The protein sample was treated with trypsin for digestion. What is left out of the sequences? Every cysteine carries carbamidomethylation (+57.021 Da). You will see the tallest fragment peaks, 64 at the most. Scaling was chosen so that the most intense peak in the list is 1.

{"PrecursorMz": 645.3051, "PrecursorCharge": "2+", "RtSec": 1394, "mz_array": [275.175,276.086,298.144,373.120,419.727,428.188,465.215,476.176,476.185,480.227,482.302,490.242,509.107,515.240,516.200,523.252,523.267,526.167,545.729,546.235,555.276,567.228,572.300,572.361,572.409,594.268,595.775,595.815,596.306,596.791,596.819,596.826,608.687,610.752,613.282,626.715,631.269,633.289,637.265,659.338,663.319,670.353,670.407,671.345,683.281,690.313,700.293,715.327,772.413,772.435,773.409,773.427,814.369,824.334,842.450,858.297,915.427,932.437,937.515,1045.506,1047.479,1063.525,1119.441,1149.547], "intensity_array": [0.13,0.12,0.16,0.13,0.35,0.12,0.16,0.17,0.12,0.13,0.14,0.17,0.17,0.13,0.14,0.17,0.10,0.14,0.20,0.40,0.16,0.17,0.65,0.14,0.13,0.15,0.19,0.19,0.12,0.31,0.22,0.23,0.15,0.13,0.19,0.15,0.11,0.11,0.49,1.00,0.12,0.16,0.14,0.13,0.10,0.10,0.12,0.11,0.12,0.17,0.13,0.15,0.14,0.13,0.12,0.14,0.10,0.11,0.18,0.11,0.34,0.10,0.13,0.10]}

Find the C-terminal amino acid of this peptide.
It is lysine (K).

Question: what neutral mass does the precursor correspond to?
Neutral mass = 2 × (m/z − 1.00728) = 1288.596 Da.

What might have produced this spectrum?
EIDCLSPEAQK
Probability correct: 99%
Alternatives: none

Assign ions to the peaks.
ion	m/z
y2	275.175
y5	572.300
y6	659.338
y7	772.413
y8	932.437
y9	1047.479
b5	631.269
y5-NH3	555.276
y8-NH3	915.427
y9-H2O++	515.240
b6-H2O	700.293
internal DCLS	476.176